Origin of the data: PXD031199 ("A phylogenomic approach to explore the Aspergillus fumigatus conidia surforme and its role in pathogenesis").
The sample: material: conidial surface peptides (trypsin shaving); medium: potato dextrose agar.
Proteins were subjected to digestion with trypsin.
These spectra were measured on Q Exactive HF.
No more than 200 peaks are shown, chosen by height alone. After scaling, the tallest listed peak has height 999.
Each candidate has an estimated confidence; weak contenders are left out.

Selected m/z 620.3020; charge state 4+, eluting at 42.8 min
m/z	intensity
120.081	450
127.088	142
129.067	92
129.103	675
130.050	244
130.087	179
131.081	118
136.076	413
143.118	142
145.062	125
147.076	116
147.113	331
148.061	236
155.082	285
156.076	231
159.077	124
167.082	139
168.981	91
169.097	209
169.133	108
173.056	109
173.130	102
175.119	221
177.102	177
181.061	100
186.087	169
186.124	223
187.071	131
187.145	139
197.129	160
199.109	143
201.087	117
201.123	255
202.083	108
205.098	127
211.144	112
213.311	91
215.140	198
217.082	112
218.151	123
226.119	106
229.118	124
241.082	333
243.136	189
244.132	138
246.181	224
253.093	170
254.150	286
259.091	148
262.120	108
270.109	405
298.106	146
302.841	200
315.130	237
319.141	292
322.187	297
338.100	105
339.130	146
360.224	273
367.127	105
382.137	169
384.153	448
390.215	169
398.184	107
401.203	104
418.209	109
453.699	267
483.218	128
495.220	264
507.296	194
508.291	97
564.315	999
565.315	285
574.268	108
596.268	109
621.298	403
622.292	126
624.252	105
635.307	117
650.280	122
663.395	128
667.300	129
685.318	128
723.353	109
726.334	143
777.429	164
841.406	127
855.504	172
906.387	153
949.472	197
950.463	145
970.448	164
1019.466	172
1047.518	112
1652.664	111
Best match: VEM[+15.9949]HHQQLQEGVPGDNVGFNVK 0.98
PTMs: oxidation on M3; Chemical formula: C106H164N32O35S; Precursor error: +1.3 ppm; Explained intensity: 39%; Backbone bonds with an ion: 12 of 21; Measured neutral mass: 2477.179 Da; Peptide ends: one end was not made by the enzyme; Residues whose order the peaks leave open: V1-E2, M3-Q7, E10-G11, V12-P13, G14-D15, N16-V17
Fragment annotation: 120.081 (imm. F); 129.103 (y1-H2O); 130.087 (y1-NH3); 147.113 (y1); 201.123 (a2); 229.118 (b2); 246.181 (y2); 254.150 (y4++); 270.109 (PGD internal); 315.130 (QEG internal); 319.141 (GFN internal); 360.224 (y3); 384.153 (PGDN internal); 418.209 (NVGF internal); 453.699 (b7++); 483.218 (PGDNV internal); 507.296 (y4); 564.315 (y5); 565.315 (y5 M+1); 574.268 (b9++); 667.300 (b11++); 777.429 (y7); 906.387 (b7); 949.472 (y9); 1019.466 (b8)